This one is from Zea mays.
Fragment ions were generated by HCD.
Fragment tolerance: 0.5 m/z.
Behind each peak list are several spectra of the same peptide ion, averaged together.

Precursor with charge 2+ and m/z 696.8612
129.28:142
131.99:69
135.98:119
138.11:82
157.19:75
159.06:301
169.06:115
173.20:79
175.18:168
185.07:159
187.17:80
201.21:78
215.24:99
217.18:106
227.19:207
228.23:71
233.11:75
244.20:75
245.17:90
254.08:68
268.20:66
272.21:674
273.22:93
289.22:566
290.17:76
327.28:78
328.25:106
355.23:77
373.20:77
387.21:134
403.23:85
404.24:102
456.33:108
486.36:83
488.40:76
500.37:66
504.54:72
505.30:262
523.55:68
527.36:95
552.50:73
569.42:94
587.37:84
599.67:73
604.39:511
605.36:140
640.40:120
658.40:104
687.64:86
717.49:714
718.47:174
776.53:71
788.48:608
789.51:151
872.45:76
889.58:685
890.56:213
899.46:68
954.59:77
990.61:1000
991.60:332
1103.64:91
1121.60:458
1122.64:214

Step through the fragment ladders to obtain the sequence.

Precursor m/z 696.8612 at 2+ works out to 1391.708 Da neutral mass.

y series read C-terminus first; origin at water plus a proton (19.018):
y1 175.18: +156.16 = R
y2 289.22: +114.04 = N
y3 404.24: +115.02 = D
y4 505.30: +101.06 = T
y5 604.39: +99.09 = V
y6 717.49: +113.10 = L/I
y7 788.48: +70.99 = A
y8 889.58: +101.10 = T
y9 990.61: +101.03 = T
y10 1121.60: +130.99 = M
From the last y ion to the whole peptide (MH+): 271.12 = tentatively D + R, order unknown

The b-ion series, read from the N-terminus, with a start of 1.007 (one proton):
b2 159.06: +158.05 = tentatively A + S, or G + T, order unknown
b3 272.21: +113.15 = L/I
b4 403.23: +131.02 = M
b6 605.36: +202.13 = tentatively A + M, or C + V, or D + S, or T + T, order unknown
b8 789.51: +184.15 = tentatively A + L/I, or P + S, order unknown

These steps get as far as [158.05 Da]LMTTALVTDNR, leaving the gaps open. Mass does not tell L from I, so L stands for either.

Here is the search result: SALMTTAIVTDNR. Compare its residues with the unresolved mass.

SA accounts for the 158.05 gap (calc. 158.069).
The whole peptide comes to 1391.708 Da, against 1391.708 measured.

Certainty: firm
Explained peaks: y1 (175.18), y2 (289.22), y3 (404.24), y4 (505.30), y5 (604.39), y6 (717.49), y7 (788.48), y8 (889.58), y9 (990.61), y10 (1121.60), b2 (159.06), b3 (272.21), b4 (403.23), b6 (605.36), b8 (789.51), y1-H2O (157.19), y3-NH3 (387.21), y4-NH3 (488.40), y8-NH3 (872.45), y10-H2O (1103.64), y10-H2O++ (552.50), b3-H2O (254.08), b5-H2O (486.36), b7-H2O (658.40), a3 (244.20), b6-H2O or y5-NH3 (587.37), y6 isotope (718.47), y8 isotope (890.56), y9 isotope (991.60), y10 isotope (1122.64)